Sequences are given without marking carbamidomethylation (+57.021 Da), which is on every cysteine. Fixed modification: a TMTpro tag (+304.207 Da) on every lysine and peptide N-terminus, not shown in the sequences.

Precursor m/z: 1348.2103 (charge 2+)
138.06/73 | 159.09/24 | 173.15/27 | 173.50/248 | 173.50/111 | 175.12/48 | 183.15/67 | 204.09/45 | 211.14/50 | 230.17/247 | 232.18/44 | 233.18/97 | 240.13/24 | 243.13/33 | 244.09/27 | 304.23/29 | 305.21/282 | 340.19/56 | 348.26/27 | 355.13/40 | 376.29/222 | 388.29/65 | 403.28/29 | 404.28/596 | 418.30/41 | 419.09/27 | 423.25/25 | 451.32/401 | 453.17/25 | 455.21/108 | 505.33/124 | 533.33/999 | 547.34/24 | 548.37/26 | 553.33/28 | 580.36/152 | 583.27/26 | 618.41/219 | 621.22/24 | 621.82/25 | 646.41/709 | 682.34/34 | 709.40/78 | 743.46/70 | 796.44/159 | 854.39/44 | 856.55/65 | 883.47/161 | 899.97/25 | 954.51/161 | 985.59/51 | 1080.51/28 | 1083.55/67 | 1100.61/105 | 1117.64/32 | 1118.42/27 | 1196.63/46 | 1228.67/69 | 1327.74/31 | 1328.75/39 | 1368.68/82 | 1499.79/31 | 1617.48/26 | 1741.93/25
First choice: VELPLEDQVGDLEASSEEK
P(correct): 0.99
Modifications: only the fixed ones | Molecular formula: C104[13C]14H193N23[15N]4O43 | Monoisotopic mass: 2694.4097 Da | Mass error: -1.3 ppm | Share of listed intensity explained: 77% | Protein's organism: Rattus norvegicus
Peak annotations: internal-LP-CO 183.15 | internal-LP 211.14 | internal-EL 243.13 | internal-DQ 244.09 | intact tag 305.21 | internal-ELP 340.19 | a1+ 376.29 | b1+ 404.28 | y1+ 451.32 | internal-PLED 455.21 | a2+ 505.33 | b2+ 533.33 | y2+ 580.36 | internal-PLEDQ 583.27 | a3+ 618.41 | b3+ 646.41 | internal-PLEDQV 682.34 | y3+ 709.40 | b4+ 743.46 | y4+ 796.44 | b5+ 856.55 | y5+ 883.47 | y6+ 954.51 | b6+ 985.59 | y7+ 1083.55 | b7+ 1100.61 | y8+ 1196.63 | b8+ 1228.67 | b9+ 1327.74 | b9+ isotope 1328.75 | y10+ 1368.68 | b11+ 1499.79 | b13+ 1741.93

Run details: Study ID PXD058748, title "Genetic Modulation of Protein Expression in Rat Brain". organism=Rattus norvegicus. Sample conditions: material: whole brain. Digestion enzyme: trypsin. Instrument = Orbitrap Fusion; fragmentation = HCD.